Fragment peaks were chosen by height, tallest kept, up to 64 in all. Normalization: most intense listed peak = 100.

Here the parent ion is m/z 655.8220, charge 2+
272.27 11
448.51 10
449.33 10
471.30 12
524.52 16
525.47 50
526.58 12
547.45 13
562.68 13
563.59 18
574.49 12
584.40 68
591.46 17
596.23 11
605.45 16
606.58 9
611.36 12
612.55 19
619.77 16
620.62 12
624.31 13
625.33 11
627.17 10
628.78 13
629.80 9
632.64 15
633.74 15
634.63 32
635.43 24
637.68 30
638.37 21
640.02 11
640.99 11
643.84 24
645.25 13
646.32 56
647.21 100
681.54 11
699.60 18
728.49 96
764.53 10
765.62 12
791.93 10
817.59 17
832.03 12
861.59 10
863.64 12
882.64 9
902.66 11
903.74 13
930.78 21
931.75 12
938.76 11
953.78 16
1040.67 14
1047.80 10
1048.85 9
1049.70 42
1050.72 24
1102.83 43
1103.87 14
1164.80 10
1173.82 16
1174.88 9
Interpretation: HAGDLGNVVADDK
Reliability: almost certain
Mods: none | Chemical formula: C54H87N17O21 | Precursor mass error: +2.4 ppm | Cleavages seen: 9 of 12 | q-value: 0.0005 | Precursor neutral mass: 1309.629 Da | Residues whose order the peaks leave open: G3-D4, G6-N7, A10-D11
Explained peaks: y4 at 448.51 | y5 at 547.45 | y6 at 646.32 | y8 at 817.59 | y9 at 930.78 | y11 at 1102.83 | y12 at 1173.82 | b8 at 764.53 | b9 at 863.64 | b11 at 1049.70 | b11++ at 525.47 | b12 at 1164.80 | parent-H2O++ at 647.21 | y9 13C at 931.75 | b11 13C at 1050.72 | y11 13C at 1103.87 | y12 13C at 1174.88

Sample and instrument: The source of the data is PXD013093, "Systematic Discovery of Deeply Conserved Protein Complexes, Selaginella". The sample is from Selaginella moellendorffii. Recorded for this sample: run type: fraction series; material: green tissue; extract: native protein extract, size exclusion chromatography; fraction: SEC fraction 23. The peptides come from proteins digested with trypsin. The mass spectrometer used for acquisition was Orbitrap Fusion Lumos. Expect fragment mass errors of up to 0.5 m/z.